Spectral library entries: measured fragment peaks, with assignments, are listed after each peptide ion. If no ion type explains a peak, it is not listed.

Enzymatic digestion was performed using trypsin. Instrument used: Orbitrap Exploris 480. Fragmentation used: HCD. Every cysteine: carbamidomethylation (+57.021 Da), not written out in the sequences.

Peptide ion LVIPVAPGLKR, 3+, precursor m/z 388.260
(175.12, 175) (y1)
(185.16, 903) (a2)
(213.16, 634) (b2)
(268.17, 292) (int(PVA))
(279.85, 212) (y8+++)
(285.69, 192) (y5++)
(321.21, 152) (y6++)
(419.27, 999) (y8++)
(475.81, 143) (y9++)
(570.37, 690) (y5)
(641.41, 621) (y6)
(740.48, 300) (y7)
(837.53, 140) (y8)
Confidence in the match: near certain, 99%

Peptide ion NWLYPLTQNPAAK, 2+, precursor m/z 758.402
(129.10, 78) (y1-H2O)
(136.08, 36) (Imm-Y)
(147.11, 42) (y1)
(159.09, 47) (Imm-W)
(273.13, 333) (a2)
(283.12, 36) (b2-H2O)
(284.10, 50) (b2-NH3)
(301.13, 561) (b2)
(386.24, 89) (y4)
(397.19, 34) (b3-NH3)
(414.21, 639) (b3)
(470.27, 68) (y9++)
(551.80, 38) (y10++)
(554.29, 48) (int(PLTQN))
(577.28, 37) (b4)
(628.34, 32) (y6)
(729.39, 73) (y7)
(749.89, 38) (p-NH3++)
(842.47, 39) (y8)
(922.50, 35) (y9-NH3)
(939.53, 999) (y9)
(1102.59, 416) (y10)
(1215.67, 208) (y11)
Confidence in the match: near certain, 99%

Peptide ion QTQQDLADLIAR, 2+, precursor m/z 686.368
(101.07, 329) (a1)
(175.12, 181) (y1)
(246.16, 208) (y2)
(472.32, 207) (y4)
(584.23, 179) (b5-NH3)
(587.35, 252) (y5)
(658.39, 515) (y6)
(677.36, 999) (p-H2O++)
(771.47, 389) (y7)
(886.50, 574) (y8)
(1125.58, 174) (y10-NH3)
(1142.61, 334) (y10)
Confidence in the match: near certain, 99%